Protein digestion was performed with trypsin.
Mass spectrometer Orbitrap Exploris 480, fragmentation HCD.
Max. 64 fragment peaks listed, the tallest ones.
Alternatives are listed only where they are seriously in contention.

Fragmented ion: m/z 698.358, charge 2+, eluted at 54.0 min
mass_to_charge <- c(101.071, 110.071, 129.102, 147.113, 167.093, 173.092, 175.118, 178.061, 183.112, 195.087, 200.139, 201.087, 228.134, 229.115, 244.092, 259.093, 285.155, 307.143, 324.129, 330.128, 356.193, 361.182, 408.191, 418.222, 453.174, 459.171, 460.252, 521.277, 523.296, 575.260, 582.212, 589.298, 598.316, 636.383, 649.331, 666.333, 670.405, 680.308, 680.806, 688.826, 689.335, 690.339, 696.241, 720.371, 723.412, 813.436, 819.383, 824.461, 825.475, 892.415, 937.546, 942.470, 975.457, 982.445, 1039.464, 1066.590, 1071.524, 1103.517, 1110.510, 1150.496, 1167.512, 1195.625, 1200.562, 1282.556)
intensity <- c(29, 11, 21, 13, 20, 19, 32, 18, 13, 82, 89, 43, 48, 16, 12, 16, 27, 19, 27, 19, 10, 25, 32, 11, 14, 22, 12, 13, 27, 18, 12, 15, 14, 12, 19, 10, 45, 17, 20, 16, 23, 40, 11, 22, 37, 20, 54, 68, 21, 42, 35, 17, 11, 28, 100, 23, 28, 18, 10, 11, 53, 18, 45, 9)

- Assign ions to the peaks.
  * 147.113 = y1
* 523.296 = y4
* 636.383 = y5
* 723.412 = y6
* 824.461 = y7
* 937.546 = y8
* 1066.590 = y9
* 1195.625 = y10
* 598.316 = y10++
* 201.087 = b2
* 330.128 = b3
* 459.171 = b4
* 129.102 = y1-H2O
* 173.092 = a2

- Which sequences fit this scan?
  AEEELTSLGYRK (secure, 99%)
Likely also present: NLGAM(+15.99)GDAGAITC(+57.02)K/2 at m/z 697.82, with b2 228.134, b3 285.155, y2 307.143, b4 356.193, y3 408.191, y4 521.277, y6 649.331, y7 720.371, y9 892.415, y12 1167.512